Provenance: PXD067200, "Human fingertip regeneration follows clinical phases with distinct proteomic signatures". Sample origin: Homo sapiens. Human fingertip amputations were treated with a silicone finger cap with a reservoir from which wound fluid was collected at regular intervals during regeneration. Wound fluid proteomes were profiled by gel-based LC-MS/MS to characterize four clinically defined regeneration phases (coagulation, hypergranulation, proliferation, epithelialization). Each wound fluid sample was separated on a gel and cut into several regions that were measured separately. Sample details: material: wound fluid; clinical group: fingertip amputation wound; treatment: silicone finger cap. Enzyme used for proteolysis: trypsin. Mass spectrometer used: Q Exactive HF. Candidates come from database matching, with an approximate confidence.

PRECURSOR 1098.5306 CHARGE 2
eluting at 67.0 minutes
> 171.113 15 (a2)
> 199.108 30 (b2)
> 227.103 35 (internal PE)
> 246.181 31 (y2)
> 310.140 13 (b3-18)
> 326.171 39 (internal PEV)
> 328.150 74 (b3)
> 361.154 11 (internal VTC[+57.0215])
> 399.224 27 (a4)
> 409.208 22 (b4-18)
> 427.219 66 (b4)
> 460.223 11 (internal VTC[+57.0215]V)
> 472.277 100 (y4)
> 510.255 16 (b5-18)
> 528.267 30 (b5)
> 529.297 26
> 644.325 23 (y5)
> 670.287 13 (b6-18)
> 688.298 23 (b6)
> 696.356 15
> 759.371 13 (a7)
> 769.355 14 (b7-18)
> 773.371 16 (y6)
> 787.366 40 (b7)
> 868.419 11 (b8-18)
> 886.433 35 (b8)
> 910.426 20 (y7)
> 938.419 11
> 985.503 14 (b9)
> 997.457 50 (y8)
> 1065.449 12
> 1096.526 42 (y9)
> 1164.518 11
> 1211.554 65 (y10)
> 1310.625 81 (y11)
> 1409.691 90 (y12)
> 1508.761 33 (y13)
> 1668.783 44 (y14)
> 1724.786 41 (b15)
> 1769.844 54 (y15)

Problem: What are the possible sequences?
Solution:
1. TPEVTC[+57.0215]VVVDVSHED[+57.0215]PEVK - 0.90

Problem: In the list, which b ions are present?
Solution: b2, b3, b4, b5, b6, b7, b8, b9 and b15.

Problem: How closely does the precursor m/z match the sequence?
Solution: Error +2.3 ppm vs. calculated m/z 1098.5281.